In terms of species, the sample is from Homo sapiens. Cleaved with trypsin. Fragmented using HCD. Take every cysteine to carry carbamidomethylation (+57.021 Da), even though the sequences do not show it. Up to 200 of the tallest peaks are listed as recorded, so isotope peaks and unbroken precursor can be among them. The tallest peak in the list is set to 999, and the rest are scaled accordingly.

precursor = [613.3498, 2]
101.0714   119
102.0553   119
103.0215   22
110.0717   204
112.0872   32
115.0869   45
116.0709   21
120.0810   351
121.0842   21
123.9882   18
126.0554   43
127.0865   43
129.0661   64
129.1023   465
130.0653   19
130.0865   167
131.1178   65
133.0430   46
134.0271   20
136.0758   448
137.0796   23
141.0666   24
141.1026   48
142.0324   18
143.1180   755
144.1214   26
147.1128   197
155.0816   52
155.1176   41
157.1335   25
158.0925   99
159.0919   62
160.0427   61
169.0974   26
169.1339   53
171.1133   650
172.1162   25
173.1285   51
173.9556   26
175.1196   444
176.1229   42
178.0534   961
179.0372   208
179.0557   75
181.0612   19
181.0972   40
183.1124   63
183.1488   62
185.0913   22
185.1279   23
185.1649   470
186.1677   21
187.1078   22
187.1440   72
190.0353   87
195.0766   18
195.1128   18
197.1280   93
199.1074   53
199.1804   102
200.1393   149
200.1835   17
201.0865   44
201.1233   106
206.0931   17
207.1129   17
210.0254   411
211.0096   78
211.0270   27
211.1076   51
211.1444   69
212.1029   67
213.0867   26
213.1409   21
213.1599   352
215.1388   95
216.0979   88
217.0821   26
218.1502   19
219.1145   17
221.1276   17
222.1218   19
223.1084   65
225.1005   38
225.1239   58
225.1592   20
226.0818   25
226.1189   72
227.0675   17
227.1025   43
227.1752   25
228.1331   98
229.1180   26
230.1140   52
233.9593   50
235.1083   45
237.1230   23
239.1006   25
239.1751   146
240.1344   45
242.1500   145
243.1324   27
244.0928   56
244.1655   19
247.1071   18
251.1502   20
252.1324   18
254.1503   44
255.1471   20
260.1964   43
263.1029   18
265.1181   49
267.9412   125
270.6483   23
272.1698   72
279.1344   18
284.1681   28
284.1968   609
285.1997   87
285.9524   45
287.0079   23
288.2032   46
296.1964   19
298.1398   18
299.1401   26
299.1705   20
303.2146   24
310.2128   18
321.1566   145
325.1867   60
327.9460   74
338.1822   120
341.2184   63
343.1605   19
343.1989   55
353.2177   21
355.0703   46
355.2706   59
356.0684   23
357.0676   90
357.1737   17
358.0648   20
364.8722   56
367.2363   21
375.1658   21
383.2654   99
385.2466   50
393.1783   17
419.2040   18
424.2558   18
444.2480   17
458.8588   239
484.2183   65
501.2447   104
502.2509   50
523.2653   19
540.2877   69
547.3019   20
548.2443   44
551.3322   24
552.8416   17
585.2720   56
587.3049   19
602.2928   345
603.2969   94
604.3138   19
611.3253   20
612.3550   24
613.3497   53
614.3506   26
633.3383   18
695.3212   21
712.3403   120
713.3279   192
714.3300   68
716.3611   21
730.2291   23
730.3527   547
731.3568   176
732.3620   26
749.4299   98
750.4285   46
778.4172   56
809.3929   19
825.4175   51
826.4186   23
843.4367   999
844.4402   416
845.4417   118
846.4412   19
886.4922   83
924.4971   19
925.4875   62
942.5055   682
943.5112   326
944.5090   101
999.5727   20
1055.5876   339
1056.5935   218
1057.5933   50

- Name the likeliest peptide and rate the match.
  AVIVIQTYYR
How sure: 0.99
Close rivals: none found

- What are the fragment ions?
  y1 175.1196; y2 338.1822; y3 501.2447; y4 602.2928; y5 730.3527; y6 843.4367; y7 942.5055; y8 1055.5876; b2 171.1133; b3 284.1968; b4 383.2654; y1-NH3 158.0925; y2-NH3 321.1566; y3-NH3 484.2183; y4-NH3 585.2720; y5-H2O 712.3403; y5-NH3 713.3279; y7-H2O 924.4971; a2 143.1180; a4 355.2706; p++ 613.3497; int. VI-CO 185.1649; int. QT-H2O 212.1029; int. VI 213.1599; int. QT 230.1140; int. TY-CO 237.1230; int. IQ 242.1500; int. TY-H2O 247.1071; int. TY 265.1181; int. IQT-H2O 325.1867; int. VIQ 341.2184; int. IQT 343.1989; int. QTY-H2O 375.1658; int. QTY 393.1783; immonium Q 101.0714; immonium R-NH3 112.0872; immonium Y 136.0758; immonium Y M+1 137.0796; a2 M+1 144.1214; b2 M+1 172.1162; y1 M+1 176.1229; int. VI-CO M+1 186.1677; b3 M+1 285.1997; y3 M+1 502.2509; y4 M+1 603.2969; y5-NH3 M+1 714.3300; y5 M+1 731.3568; y5 M+2 732.3620; y6 M+1 844.4402; y6 M+2 845.4417; y6 M+3 846.4412; y7 M+1 943.5112; y7 M+2 944.5090; y8 M+1 1056.5935; y8 M+2 1057.5933

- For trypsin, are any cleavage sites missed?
  None present.